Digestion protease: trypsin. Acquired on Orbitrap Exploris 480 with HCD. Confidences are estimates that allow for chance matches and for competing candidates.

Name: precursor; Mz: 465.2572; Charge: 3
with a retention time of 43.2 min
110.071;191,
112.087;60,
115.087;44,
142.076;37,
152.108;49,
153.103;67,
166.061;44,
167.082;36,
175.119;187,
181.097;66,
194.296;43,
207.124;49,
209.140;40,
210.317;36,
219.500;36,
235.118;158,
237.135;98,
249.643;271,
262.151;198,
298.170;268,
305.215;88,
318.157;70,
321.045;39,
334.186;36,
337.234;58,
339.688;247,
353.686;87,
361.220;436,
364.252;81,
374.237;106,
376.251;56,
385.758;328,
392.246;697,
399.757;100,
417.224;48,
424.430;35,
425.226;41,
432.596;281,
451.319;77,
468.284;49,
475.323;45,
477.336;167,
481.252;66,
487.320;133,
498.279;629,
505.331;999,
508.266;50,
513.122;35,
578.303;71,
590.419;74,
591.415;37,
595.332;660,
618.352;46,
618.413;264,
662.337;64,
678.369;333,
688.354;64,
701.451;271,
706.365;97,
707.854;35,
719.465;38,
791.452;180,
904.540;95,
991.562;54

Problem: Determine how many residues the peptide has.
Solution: The peptide is 9 residues long.

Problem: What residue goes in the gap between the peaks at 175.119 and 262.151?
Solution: Delta = 87.032; match: serine (S) (residue mass 87.032).

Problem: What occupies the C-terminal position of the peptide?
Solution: Arginine (R)

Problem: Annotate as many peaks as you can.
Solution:
175.119: y1 +R
262.151: y2 +S
361.220: y3 +V
498.279: y4 +H
249.643: y4^2
595.332: y5 +P
298.170: y5^2
392.246: b1 +[TMTpro]-S
505.331: b2 +L
618.413: b3 +I
481.252: y4-17
578.303: y5-17
678.369: y6-98
339.688: y6-98^2
791.452: y7-98
904.540: y8-98
487.320: b2-18
701.451: b4-98
468.284: b6-98^2
508.266: b6-18^2
364.252: a1
477.336: a2
590.419: a3
432.596: precursor-98^3
207.124: int PH-28
209.140: int HV-28
235.118: int PH
237.135: int HV
334.186: int PHV
110.071: imm. H
112.087: imm. R-17
305.215: tag ion

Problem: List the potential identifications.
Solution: [TMTpro]-SLIT[Phospho]PHVSR [high, 99%]

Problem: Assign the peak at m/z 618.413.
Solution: m/z 618.413, ion b3, the first 3 residues (SLI), charge 1+.

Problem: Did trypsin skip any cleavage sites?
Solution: None.

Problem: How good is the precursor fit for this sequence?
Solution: Theory gives m/z 465.2556; the error is then +3.3 ppm.

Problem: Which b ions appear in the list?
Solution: b1, b2 and b3.